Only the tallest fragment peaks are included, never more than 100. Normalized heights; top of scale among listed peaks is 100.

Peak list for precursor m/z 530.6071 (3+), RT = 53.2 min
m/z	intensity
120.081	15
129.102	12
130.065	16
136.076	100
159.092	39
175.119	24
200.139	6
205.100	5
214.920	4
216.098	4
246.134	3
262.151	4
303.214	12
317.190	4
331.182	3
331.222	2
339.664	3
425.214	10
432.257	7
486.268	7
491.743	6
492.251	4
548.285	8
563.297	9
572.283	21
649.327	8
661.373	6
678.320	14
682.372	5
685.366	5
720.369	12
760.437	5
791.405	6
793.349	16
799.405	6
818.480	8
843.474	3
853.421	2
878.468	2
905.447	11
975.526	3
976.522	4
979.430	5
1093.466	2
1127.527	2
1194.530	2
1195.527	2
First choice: RISEYAANIFYSR (0.99)
Modifications: none; Monoisotopic mass: 1588.7998 Da; Source protein: Ubiquitin carboxyl-terminal hydrolase 48 (Usp48, Q3V0C5); Protein positions: 528-540
Fragment annotation:
immonium F 120.081
immonium Y 136.076
y1 175.119
y2 262.151
y3 425.214
b4 486.268
y4 572.283
b5 649.327
y5 685.366
b6 720.369
b7 791.405
y6 799.405
y7-NH3 853.421
b8 905.447

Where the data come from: Sample origin: Mus musculus. The sample: material: nuclear extract; extract: GFP-trap immunoprecipitate. Enzyme used for proteolysis: trypsin. Spectra were acquired by HCD fragmentation; the instrument was Q Exactive HF-X.